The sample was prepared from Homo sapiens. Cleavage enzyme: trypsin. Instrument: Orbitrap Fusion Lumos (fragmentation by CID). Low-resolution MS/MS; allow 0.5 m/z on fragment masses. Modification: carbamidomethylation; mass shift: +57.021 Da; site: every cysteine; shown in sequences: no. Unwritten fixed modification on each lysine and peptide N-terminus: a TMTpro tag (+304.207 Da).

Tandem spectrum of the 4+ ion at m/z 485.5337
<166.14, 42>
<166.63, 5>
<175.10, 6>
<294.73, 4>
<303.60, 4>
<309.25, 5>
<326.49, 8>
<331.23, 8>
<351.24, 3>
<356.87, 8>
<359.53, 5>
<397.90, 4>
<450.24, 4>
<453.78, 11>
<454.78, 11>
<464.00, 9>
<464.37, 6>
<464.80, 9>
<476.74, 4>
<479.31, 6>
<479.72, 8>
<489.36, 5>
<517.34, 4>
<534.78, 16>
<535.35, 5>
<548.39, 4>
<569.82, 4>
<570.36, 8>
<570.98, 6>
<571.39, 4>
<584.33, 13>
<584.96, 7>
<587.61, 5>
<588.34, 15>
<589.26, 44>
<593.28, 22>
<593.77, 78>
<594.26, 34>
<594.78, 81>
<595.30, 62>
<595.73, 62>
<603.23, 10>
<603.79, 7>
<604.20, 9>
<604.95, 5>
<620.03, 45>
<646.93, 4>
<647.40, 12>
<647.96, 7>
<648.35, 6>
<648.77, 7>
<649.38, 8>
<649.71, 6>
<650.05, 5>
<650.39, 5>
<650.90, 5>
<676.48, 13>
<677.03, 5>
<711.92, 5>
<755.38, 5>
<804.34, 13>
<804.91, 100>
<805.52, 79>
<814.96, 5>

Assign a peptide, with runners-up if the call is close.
{"GKNCVAIAADRR": "99%"}

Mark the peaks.
166.14 is y2++, 175.10 is y1, 331.23 is y2, 351.24 is y6++, 517.34 is y4, 534.78 is b4++, 570.36 is y5-H2O, 584.33 is b5++, 588.34 is y5, 589.26 is b11+++, 620.03 is b6++, 676.48 is b7++, 711.92 is b8++, 804.91 is b10++

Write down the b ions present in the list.
b4, b5, b6, b7, b8, b10 and b11.

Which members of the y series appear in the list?
y1, y2, y4, y5 and y6.

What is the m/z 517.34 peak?
You are looking at y4 at m/z 517.34, which corresponds to the last 4 residues (ADRR), charge 1+.